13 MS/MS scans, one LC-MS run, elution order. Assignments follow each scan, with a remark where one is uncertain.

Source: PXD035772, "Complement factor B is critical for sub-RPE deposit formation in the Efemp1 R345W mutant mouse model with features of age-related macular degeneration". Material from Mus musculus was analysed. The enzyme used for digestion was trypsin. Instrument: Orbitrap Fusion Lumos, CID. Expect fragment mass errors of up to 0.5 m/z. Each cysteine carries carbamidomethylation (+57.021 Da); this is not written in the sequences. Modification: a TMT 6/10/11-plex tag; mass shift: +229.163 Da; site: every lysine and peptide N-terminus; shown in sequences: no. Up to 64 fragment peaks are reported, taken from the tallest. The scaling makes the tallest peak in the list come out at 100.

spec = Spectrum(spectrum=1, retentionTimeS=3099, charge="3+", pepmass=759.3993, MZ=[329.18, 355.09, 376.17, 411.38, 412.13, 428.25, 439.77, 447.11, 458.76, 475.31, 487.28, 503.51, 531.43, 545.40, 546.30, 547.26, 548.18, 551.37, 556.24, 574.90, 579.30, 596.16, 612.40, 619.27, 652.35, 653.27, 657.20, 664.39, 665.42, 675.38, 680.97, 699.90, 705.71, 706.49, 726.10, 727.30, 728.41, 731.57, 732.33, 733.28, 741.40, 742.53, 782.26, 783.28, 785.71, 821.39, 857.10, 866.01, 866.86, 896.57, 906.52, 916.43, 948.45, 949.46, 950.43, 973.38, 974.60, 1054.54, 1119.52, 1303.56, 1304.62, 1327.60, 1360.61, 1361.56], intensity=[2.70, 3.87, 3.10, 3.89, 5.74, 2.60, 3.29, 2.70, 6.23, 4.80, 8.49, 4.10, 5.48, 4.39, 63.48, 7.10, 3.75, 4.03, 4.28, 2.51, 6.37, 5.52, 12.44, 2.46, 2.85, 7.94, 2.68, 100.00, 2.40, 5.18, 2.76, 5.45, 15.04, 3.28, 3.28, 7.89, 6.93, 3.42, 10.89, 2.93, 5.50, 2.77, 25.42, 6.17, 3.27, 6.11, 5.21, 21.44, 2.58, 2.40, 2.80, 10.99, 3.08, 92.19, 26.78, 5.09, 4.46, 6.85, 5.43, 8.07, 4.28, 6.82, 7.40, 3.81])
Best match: VGPP[+15.9949]GPAGAP[+15.9949]GP[+15.9949]AGP[+15.9949]AGEP[+15.9949]GK
Probability: 0.65
Close rivals: nothing close
Marked peaks: 329.18 b1; 376.17 y1; 487.28 y8 2+; 546.30 y3; 547.26 y3 M+1; 652.35 b13 2+; 653.27 b5; 664.39 y12 2+; 675.38 y4; 680.97 b14 2+; 699.90 y13 2+; 732.33 y5; 733.28 y5 M+1; 821.39 b7; 866.01 b18 2+; 916.43 y7; 949.46 b9; 950.43 b9 M+1; 973.38 y8; 1119.52 b11; 1303.56 b13; 1304.62 b13 M+1; 1327.60 y12; 1360.61 b14; 1361.56 b14 M+1

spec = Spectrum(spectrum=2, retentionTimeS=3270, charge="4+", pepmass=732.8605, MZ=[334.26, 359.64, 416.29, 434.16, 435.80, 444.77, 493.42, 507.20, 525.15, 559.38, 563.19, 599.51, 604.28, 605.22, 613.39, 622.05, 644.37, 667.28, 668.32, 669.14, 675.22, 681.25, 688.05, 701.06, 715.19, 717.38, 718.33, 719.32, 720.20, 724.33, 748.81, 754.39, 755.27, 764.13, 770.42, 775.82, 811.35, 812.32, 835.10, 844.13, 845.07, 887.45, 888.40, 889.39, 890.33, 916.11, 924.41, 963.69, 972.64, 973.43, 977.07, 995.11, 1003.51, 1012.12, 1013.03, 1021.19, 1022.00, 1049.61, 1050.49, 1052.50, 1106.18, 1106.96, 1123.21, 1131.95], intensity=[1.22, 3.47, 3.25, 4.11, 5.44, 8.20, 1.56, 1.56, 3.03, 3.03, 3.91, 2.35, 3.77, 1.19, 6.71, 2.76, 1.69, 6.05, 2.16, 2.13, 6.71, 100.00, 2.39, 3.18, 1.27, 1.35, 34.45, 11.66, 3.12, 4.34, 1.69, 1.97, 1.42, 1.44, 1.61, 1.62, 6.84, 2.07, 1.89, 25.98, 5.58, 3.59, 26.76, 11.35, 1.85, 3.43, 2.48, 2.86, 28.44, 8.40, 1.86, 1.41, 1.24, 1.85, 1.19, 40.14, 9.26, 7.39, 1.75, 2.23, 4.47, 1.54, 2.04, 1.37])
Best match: GFP[+15.9949]GNP[+15.9949]GPP[+15.9949]GSP[+15.9949]GAAGHQGAIGSP[+15.9949]GPAGPR
Probability: 0.65
Close rivals: nothing close
Marked peaks: 434.16 b2; 444.77 b7 2+; 604.28 b4; 605.22 b4 M+1; 667.28 y7; 668.32 y7 M+1; 681.25 y23 3+; 718.33 b5; 719.32 b5 M+1; 811.35 y9; 812.32 y9 M+1; 844.13 y19 2+; 887.45 y20 2+; 888.40 b7; 889.39 b7 M+1; 916.11 y21 2+; 924.41 y10; 972.64 y22 2+; 1021.19 y23 2+; 1049.61 y24 2+; 1052.50 y12; 1106.18 y25 2+

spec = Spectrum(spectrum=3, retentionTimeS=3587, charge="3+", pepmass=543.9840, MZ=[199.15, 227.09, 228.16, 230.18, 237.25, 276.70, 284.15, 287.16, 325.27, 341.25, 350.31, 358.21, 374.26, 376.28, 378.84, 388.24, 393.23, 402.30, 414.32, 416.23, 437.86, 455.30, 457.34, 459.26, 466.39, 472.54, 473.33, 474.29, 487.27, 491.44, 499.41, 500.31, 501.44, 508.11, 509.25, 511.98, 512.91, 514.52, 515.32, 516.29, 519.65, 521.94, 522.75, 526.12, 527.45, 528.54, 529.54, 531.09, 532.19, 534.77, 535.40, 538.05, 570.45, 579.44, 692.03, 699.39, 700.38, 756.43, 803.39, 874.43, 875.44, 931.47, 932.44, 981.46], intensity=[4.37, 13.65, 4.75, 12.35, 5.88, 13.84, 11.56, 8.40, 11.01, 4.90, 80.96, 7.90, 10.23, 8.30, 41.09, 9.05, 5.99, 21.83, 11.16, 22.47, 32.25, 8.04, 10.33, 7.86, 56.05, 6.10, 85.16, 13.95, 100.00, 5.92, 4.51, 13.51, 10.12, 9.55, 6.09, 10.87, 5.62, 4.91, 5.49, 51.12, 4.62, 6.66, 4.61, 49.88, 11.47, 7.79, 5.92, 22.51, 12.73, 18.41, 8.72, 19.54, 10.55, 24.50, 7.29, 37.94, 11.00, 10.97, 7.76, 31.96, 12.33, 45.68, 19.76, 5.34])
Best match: AGPPPPGAGPEPK
Probability: 0.99
Close rivals: nothing close
Chemical formula: C69[13C]8H122N16[15N]2O20
Calculated mass: 1628.9292 Da
Intensity explained: 54%
Specificity: one end was not made by the enzyme
Marked peaks: 237.25 y2 2+; 350.31 y4 2+; 376.28 y1; 378.84 y5 2+; 393.23 b7-H2O 2+; 402.30 b7 2+; 414.32 y6 2+; 437.86 b8 2+; 455.30 b3 or y2-H2O; 457.34 b9-H2O 2+; 466.39 b9 2+; 473.33 y2; 474.29 y2 M+1; 491.44 y8 2+; 538.05 parent-H2O 3+; 570.45 b11-H2O 2+; 579.44 b11 2+ or y10-H2O 2+; 699.39 y4; 700.38 y4 M+1; 756.43 y5; 803.39 b7; 874.43 b8; 875.44 b8 M+1; 931.47 b9; 932.44 b9 M+1; 981.46 y8

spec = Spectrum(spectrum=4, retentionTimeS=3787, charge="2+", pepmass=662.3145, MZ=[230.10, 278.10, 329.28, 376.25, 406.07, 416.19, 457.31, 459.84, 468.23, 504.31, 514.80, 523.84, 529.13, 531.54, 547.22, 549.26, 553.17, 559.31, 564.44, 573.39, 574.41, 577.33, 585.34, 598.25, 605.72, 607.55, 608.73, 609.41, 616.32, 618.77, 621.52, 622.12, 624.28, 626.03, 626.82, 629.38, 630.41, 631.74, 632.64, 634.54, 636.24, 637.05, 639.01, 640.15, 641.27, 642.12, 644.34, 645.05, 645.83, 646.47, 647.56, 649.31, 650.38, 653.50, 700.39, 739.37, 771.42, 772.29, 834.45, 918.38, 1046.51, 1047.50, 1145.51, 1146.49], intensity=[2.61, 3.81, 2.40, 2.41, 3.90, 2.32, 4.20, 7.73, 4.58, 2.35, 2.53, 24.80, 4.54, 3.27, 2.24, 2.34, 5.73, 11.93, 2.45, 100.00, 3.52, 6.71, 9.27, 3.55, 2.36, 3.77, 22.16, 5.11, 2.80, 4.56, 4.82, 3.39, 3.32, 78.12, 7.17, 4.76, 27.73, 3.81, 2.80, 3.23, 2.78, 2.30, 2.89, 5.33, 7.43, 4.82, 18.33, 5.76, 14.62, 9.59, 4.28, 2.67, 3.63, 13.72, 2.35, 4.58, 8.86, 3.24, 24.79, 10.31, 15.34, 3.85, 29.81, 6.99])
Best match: NLQDAM[+15.9949]QVC
Probability: 0.90
Close rivals: nothing close
Chemical formula: C50[13C]4H91N14[15N]O19S2
Calculated mass: 1322.6162 Da
Intensity explained: 21%
Specificity: one end was not made by the enzyme
Marked peaks: 278.10 y2; 406.07 y3; 457.31 b2; 553.17 y4; 585.34 b3; 624.28 y5; 653.50 parent-H2O 2+; 700.39 b4; 739.37 y6; 771.42 b5; 772.29 b5 M+1; 918.38 b6; 1046.51 b7; 1047.50 b7 M+1; 1145.51 b8; 1146.49 b8 M+1

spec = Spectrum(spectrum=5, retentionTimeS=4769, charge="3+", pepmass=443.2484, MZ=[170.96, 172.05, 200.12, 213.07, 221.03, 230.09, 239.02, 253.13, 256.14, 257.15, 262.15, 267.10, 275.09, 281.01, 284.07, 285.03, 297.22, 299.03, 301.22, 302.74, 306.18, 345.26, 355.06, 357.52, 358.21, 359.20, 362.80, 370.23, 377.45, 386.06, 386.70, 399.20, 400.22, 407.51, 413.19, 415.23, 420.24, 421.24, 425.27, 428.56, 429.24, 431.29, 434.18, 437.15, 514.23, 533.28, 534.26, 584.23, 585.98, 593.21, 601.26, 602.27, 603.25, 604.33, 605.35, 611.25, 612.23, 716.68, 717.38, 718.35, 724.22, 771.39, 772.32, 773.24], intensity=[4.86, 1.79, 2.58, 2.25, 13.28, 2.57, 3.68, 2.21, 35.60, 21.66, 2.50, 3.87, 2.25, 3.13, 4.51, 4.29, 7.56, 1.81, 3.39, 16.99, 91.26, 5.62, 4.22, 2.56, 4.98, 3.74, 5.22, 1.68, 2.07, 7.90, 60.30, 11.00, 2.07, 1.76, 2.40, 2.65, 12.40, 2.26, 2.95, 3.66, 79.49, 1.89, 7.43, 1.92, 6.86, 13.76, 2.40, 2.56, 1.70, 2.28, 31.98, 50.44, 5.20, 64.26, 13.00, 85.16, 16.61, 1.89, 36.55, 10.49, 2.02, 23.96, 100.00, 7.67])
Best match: W[+3.9949]LAIPDHSR
Probability: 0.90
Close rivals: nothing close
Chemical formula: C57[13C]4H95N16[15N]O16
Calculated mass: 1326.7247 Da
Intensity explained: 42%
Marked peaks: 262.15 y2; 302.74 b3 2+; 306.18 y5 2+; 362.80 y6 2+; 399.20 y3; 400.22 y3 M+1; 420.24 b1; 421.24 b1 M+1; 514.23 y4; 533.28 b2; 534.26 b2 M+1; 604.33 b3; 605.35 b3 M+1; 611.25 y5; 612.23 y5 M+1; 717.38 b4; 718.35 b4 M+1

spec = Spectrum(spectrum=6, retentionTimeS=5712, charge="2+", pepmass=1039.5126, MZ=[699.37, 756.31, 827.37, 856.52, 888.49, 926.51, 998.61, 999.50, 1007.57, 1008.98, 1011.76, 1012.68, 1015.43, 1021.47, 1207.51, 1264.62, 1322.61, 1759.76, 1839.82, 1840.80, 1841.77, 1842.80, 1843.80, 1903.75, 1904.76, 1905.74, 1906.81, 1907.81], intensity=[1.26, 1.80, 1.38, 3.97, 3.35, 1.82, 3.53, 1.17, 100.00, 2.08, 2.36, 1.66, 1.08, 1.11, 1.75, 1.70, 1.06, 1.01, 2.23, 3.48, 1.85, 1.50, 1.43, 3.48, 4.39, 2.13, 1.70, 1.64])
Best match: GPP[+15.9949]GP[+15.9949]M[+15.9949]GPP[+15.9949]GLAGPPGESGR
Probability: 0.15
Close rivals: GP[+15.9949]P[+15.9949]GPM[+15.9949]GPP[+15.9949]GLAGPPGESGR - 0.15
The fragments leave the site open.
Marked peaks (best match): 699.37 y7; 756.31 y8; 827.37 y9; 1322.61 b12; 1903.75 b19; 1904.76 b19 M+1

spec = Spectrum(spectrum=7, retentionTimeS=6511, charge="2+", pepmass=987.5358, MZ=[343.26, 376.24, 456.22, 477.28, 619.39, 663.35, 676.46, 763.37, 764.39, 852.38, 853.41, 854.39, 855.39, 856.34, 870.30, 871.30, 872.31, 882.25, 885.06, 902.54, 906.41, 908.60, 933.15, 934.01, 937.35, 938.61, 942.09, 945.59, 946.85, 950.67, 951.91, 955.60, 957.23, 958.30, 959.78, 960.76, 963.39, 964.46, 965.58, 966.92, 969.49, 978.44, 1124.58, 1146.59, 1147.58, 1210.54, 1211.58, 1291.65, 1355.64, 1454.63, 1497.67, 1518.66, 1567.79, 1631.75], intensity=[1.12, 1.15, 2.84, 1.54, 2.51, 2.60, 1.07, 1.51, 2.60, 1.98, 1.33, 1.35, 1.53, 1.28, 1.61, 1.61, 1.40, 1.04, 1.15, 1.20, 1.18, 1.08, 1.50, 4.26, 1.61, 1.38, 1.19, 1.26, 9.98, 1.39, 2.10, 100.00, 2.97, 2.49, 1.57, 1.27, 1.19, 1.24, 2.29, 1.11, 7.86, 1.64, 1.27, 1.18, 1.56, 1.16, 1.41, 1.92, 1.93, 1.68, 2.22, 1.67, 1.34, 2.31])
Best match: ILYGSSNM[+15.9949]VTGETK
Probability: 0.99
Close rivals: nothing close
Chemical formula: C80[13C]8H146N18[15N]2O28S
Calculated mass: 1973.0545 Da
Intensity explained: 9%
Specificity: one end was not made by the enzyme
Marked peaks: 376.24 y1; 456.22 b2; 477.28 y2; 619.39 b3; 663.35 y4; 764.39 y5; 1497.67 b12; 1631.75 y13

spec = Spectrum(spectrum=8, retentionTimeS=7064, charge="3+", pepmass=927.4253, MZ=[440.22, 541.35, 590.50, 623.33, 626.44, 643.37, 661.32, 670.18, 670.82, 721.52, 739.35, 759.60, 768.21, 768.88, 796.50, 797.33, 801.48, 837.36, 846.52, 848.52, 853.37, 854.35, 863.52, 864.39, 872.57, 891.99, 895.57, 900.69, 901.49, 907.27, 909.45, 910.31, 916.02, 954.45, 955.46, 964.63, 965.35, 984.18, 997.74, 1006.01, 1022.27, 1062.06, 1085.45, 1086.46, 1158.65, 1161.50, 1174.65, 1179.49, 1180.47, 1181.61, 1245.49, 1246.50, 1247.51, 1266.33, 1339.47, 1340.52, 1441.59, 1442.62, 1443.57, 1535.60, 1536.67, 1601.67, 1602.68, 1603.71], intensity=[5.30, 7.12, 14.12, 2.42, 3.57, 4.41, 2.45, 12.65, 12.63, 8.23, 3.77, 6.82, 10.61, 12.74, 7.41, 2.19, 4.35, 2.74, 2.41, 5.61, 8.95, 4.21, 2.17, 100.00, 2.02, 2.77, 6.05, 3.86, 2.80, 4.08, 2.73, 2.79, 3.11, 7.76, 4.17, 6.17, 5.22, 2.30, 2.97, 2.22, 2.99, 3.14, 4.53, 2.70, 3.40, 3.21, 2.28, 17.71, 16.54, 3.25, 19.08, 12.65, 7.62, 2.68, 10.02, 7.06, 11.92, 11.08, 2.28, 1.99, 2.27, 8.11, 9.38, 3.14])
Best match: PITPTGECCPVCPQTGGGDTSFGR
Probability: 0.90
Close rivals: nothing close
Chemical formula: C112[13C]4H183N32[15N]O40S3
Calculated mass: 2779.2567 Da
Intensity explained: 48%
Specificity: one end was not made by the enzyme
Marked peaks: 440.22 b2; 541.35 b3; 590.50 y12 2+; 670.18 y13 2+; 721.52 b11 2+ or b5-H2O; 768.21 y15 2+; 801.48 b12 2+; 848.52 y16 2+; 853.37 y9; 854.35 y9 M+1; 954.45 y10; 964.63 b15 2+; 1085.45 b8; 1086.46 b8 M+1; 1179.49 y12; 1180.47 y12 M+1; 1245.49 b9; 1246.50 b9 M+1; 1339.47 y13; 1340.52 y13 M+1; 1441.59 b11; 1442.62 b11 M+1; 1535.60 y15; 1536.67 y15 M+1; 1601.67 b12; 1602.68 b12 M+1

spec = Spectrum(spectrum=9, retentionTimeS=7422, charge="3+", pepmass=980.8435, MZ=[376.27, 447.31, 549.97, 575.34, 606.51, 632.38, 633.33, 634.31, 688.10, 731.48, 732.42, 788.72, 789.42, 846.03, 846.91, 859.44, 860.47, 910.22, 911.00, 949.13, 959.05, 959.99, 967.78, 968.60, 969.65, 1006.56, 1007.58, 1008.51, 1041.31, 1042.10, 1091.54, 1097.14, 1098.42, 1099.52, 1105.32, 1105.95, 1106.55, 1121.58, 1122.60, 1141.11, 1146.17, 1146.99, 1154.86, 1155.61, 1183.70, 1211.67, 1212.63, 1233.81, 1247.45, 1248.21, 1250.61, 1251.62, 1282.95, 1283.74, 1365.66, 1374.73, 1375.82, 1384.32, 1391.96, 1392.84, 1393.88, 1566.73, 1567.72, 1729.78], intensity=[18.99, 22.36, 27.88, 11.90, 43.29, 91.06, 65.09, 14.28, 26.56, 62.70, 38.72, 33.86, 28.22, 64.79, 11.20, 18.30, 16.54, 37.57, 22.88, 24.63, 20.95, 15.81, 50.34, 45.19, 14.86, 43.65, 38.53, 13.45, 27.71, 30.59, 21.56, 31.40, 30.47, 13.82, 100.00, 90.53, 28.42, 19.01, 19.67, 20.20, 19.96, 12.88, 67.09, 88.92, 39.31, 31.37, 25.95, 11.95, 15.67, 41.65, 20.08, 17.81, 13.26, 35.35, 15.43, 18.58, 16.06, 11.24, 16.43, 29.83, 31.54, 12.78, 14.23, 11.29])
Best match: TSRPENAIIYSNN[+0.9840]EDFQVGQAK
Probability: 0.80
Close rivals: TSRPENAIIYSN[+0.9840]NEDFQVGQAK - 0.10
The fragments leave the site open.
Marked peaks (best match): 376.27 y1; 447.31 y2; 549.97 b8 2+; 575.34 y3; 606.51 b9 2+; 632.38 y4; 688.10 b10 2+; 731.48 y5; 732.42 y5 M+1; 788.72 b12 2+; 846.03 b13 2+; 859.44 y6; 910.22 b14 2+; 959.05 b15-H2O 2+; 967.78 b15 2+; 1006.56 y7; 1041.31 b16 2+; 1105.32 b17 2+; 1121.58 y8; 1146.17 b18-H2O 2+; 1154.86 b18 2+; 1183.70 b19 2+; 1211.67 b9; 1212.63 b9 M+1; 1247.45 b20 2+; 1250.61 y9; 1251.62 y9 M+1; 1282.95 b21 2+; 1365.66 y10; 1374.73 b10; 1375.82 b10 M+1; 1566.73 y12; 1567.72 y12 M+1; 1729.78 y13

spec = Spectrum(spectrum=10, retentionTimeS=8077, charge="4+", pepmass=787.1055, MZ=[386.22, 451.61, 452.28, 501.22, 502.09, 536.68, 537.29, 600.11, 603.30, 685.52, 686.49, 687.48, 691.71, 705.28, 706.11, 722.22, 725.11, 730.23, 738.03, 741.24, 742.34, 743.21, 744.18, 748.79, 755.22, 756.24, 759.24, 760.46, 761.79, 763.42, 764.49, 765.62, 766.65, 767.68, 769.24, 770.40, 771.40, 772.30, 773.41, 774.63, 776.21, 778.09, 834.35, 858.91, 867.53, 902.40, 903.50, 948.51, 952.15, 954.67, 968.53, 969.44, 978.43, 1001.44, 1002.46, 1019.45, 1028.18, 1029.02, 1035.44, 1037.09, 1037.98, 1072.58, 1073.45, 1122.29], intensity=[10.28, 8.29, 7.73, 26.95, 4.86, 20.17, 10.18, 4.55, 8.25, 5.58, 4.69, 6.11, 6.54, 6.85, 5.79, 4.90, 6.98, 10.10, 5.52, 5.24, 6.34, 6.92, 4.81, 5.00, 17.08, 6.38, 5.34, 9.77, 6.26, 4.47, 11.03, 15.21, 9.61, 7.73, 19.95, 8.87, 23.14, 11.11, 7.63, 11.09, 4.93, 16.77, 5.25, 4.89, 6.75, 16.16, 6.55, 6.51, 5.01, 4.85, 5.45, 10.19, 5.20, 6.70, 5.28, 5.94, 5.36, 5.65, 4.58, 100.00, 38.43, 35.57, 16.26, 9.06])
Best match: NVCPAMVAPVCGSDASTYSNECELQR via the M+1 peak
Probability: 0.90
Close rivals: nothing close
Chemical formula: C125[13C]4H207N36[15N]O46S4
Calculated mass: 3143.3983 Da
Intensity explained: 40%
Marked peaks: 386.22 b5 2+; 603.30 b3; 705.28 y5; 771.40 b5; 772.30 b5 M+1; 778.09 b13-H2O 2+ or y13-H2O 2+; 834.35 y6; 858.91 y15 2+; 902.40 b6; 903.50 b6 M+1; 948.51 y7; 1001.44 b7; 1002.46 b7 M+1; 1035.44 y8; 1037.09 y18 2+; 1072.58 b8 or y19 2+; 1122.29 y20 2+

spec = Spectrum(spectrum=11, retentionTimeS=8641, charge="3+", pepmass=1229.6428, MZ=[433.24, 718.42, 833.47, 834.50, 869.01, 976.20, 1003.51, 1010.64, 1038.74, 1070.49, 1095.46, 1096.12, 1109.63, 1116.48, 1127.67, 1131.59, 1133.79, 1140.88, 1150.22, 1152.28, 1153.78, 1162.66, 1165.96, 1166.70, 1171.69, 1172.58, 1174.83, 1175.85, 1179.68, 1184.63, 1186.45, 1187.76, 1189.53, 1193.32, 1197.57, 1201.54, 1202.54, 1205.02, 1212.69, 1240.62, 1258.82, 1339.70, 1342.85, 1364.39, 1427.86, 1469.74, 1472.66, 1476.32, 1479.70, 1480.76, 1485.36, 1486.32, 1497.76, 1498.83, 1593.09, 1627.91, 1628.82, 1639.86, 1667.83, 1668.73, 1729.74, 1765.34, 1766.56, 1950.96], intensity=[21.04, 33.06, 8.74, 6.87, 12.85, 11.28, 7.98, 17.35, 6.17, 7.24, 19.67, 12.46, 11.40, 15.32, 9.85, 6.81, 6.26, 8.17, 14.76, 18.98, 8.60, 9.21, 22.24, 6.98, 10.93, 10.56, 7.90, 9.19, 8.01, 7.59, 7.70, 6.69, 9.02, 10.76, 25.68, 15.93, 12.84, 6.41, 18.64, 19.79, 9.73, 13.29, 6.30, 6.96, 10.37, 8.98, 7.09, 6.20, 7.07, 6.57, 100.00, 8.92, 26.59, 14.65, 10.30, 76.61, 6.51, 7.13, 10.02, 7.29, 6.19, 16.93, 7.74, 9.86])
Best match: GSEGIRGPSGLP[+15.9949]GSP[+15.9949]GP[+15.9949]P[+15.9949]GPP[+15.9949]GIQGPAGLDGLDGK
Probability: 0.35
Close rivals: nothing close
Marked peaks: 433.24 y2; 718.42 y5; 833.47 y6; 869.01 y16 2+; 976.20 b19 2+; 1003.51 y8; 1010.64 y19 2+; 1070.49 b9; 1095.46 y21 2+; 1109.63 b22 2+ or b10-H2O; 1127.67 b10; 1165.96 b23 2+; 1171.69 y10; 1212.69 a11; 1240.62 b11; 1258.82 b25 2+; 1339.70 y12-NH3; 1342.85 b27 2+; 1427.86 b29 2+; 1469.74 y13 or a14; 1476.32 b30-H2O 2+; 1479.70 b14-H2O; 1485.36 b30 2+; 1497.76 b14; 1498.83 b14 M+1; 1593.09 y32 2+; 1627.91 b33 2+; 1639.86 y15; 1667.83 b16; 1668.73 b16 M+1; 1950.96 b19

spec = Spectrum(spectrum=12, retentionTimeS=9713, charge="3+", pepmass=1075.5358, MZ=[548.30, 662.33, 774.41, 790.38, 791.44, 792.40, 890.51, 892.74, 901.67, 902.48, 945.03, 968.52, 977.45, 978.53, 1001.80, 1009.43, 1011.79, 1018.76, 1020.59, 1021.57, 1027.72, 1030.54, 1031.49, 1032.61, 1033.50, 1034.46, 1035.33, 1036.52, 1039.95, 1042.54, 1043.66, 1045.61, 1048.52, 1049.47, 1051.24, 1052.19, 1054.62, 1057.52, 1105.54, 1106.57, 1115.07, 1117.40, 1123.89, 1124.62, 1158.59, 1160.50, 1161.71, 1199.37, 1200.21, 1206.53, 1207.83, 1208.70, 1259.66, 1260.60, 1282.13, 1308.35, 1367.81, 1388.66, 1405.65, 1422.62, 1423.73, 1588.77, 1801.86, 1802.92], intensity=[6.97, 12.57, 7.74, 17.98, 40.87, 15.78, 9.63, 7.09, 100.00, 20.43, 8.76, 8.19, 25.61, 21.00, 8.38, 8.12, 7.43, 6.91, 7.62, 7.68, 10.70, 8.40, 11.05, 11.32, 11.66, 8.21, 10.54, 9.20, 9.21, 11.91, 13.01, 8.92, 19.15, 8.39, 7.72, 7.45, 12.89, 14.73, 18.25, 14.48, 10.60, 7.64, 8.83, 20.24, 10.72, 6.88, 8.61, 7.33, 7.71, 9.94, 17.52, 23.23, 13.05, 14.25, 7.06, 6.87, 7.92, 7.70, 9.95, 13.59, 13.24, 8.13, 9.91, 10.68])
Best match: ALFQTPSADVEEANVSETGASVENGDK via the M+1 peak
Probability: 0.75
Close rivals: ALFQTPSADVEEAN[+0.9840]VSETGASVENGDK - 0.05
The 1 Da shift has two readings: isotope or deamidation.
Marked peaks (best match): 548.30 y3; 662.33 y4; 774.41 y5-NH3; 790.38 b5; 791.44 y5; 792.40 y5 M+1; 890.51 y6; 901.67 b15 2+; 945.03 b16 2+; 977.45 y7; 1009.43 b17 2+; 1030.54 y8-H2O; 1031.49 y8-NH3; 1032.61 y18 2+; 1045.61 b8; 1048.52 y8; 1049.47 y8 M+1; 1105.54 y9; 1106.57 y9 M+1; 1115.07 b20-H2O 2+; 1123.89 b20 2+; 1158.59 b21-H2O 2+; 1206.53 y10; 1259.66 b10; 1388.66 b11; 1405.65 y25 2+ or y12-NH3; 1422.62 y12; 1423.73 y12 M+1; 1588.77 b13; 1801.86 b15; 1802.92 b15 M+1

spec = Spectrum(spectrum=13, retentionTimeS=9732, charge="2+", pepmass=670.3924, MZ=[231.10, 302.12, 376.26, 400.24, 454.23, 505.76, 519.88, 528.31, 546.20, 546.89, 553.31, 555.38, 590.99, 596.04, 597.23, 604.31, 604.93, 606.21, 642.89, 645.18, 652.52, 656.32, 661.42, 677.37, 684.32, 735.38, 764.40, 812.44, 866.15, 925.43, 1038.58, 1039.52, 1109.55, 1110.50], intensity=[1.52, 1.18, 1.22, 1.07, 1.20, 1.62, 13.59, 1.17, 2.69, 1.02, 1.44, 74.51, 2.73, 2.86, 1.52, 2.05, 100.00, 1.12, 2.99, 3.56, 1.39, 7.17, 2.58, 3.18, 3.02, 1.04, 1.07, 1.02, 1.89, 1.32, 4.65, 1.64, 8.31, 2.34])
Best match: AVQQPDGLAVL
Probability: 0.90
Close rivals: nothing close
Chemical formula: C57[13C]4H103N14[15N]O18
Calculated mass: 1338.7710 Da
Intensity explained: 19%
Specificity: one end was not made by the enzyme
Marked peaks: 231.10 y2; 302.12 y3; 400.24 b2; 519.88 b8 2+; 528.31 b3; 656.32 b4; 661.42 parent-H2O 2+; 684.32 y7; 735.38 b5-H2O; 925.43 b7; 1038.58 b8; 1109.55 b9; 1110.50 b9 M+1